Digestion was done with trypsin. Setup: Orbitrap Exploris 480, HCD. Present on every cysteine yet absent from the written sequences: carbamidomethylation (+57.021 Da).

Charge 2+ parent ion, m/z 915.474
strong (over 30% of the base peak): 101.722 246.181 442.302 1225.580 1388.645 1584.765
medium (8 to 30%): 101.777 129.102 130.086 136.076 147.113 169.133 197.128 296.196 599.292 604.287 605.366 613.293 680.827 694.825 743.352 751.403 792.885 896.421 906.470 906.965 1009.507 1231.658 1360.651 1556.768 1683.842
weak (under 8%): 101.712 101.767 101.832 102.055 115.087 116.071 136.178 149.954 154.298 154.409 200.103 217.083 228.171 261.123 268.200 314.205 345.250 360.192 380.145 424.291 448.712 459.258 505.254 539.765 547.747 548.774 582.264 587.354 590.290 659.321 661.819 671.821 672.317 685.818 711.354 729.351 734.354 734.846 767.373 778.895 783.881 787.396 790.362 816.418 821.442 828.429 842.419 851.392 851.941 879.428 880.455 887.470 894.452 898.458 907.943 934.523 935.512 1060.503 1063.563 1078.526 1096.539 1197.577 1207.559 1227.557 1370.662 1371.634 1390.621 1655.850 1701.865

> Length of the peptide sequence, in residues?
17 residues.

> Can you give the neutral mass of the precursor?
With 1.00728 as the proton mass, (m/z − 1.00728) × 2 = 1828.933 Da.

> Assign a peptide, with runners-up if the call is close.
AGAENRPAELSEYPVVK
Conf.: firm
Also possible: none

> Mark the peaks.
102.055 -> imm. E | 129.102 -> y1-18 | 130.086 -> y1-17 | 136.076 -> imm. Y | 147.113 -> y1 | 169.133 -> internal PV-28 | 197.128 -> internal PV | 200.103 -> b3 | 217.083 -> internal SE | 228.171 -> y2-18 | 246.181 -> y2 | 261.123 -> internal YP | 296.196 -> internal PVV | 345.250 -> y3 | 360.192 -> internal YPV | 380.145 -> internal SEY | 424.291 -> y4-18 | 442.302 -> y4 | 448.712 -> b9(2+) | 459.258 -> internal YPVV | 505.254 -> b10(2+) | 539.765 -> b11-18(2+) | 548.774 -> b11(2+) | 582.264 -> b6-17 | 599.292 -> b6 | 604.287 -> b12-18(2+) | 605.366 -> y5 | 613.293 -> b12(2+) | 685.818 -> b13-18(2+) | 694.825 -> b13(2+) | 734.354 -> b14-18(2+) | 743.352 -> b14(2+) | 751.403 -> y13(2+) | 767.373 -> b8 | 783.881 -> b15-18(2+) | 792.885 -> b15(2+) | 821.442 -> y7 | 842.419 -> b16(2+) | 896.421 -> b9 | 906.470 -> p-18(2+) | 906.965 -> p-17(2+) | 934.523 -> y8 | 1009.507 -> b10 | 1063.563 -> y9 | 1078.526 -> b11-18 | 1096.539 -> b11 | 1197.577 -> a12 | 1207.559 -> b12-18 | 1225.580 -> b12 | 1231.658 -> y11 | 1360.651 -> a13 | 1388.645 -> b13 | 1556.768 -> a15 | 1584.765 -> b15 | 1683.842 -> b16 | 1701.865 -> y15

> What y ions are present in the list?
y1, y2, y3, y4, y5, y7, y8, y9, y11, y13 and y15.

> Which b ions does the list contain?
b3, b6, b8, b9, b10, b11, b12, b13, b14, b15 and b16.